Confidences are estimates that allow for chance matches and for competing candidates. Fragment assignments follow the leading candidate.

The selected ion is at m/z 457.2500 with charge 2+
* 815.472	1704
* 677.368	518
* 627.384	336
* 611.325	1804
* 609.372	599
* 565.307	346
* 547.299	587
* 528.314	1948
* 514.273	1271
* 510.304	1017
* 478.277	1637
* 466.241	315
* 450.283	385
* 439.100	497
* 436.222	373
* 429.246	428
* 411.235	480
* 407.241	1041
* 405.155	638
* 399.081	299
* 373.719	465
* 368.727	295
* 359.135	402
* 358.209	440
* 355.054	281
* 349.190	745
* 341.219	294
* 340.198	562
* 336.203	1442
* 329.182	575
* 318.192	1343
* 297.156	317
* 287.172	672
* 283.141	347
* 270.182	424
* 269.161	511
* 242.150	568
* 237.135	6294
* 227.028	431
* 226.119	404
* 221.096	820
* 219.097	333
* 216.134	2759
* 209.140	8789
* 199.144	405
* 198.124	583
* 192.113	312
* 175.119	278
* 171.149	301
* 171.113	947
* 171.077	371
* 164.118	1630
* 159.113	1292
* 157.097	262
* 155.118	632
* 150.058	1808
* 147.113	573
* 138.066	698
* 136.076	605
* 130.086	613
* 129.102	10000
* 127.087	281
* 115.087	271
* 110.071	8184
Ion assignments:
150.058  y1
221.096  y2
349.190  y3
436.222  y4
677.368  y7
237.135  b2
336.203  b3
407.241  b4
478.277  b5
565.307  b6
318.192  b3-H2O
547.299  b6-H2O
373.719  b8-H2O++
209.140  a2
450.283  a5
171.113  int(VA)
171.149  int(VV-CO)
198.124  int(SK-H2O)
199.144  int(VV)
216.134  int(SK)
242.150  int(VAA)
269.161  int(ASK-H2O)
270.182  int(VVA)
287.172  int(ASK)
329.182  int(VAAS)
341.219  int(VVAA)
358.209  int(AASK)
110.071  immonium H
Leading candidate: HVVAASKAM 99%
Modified residues: none
Elemental formula: C39H68N12O11S
Mass error: +0.4 ppm
Explained intensity: 57%
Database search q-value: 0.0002
Residues whose order the peaks leave open: H1-V2

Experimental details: The sample under study is from Homo sapiens. The sample: material: lung tumor tissue; clinical group: non-small cell lung carcinoma; extract: MHC class I immunoprecipitation (W6/32), eluted peptides. These peptides were analyzed without prior protease digestion. These spectra were measured on orbitrap.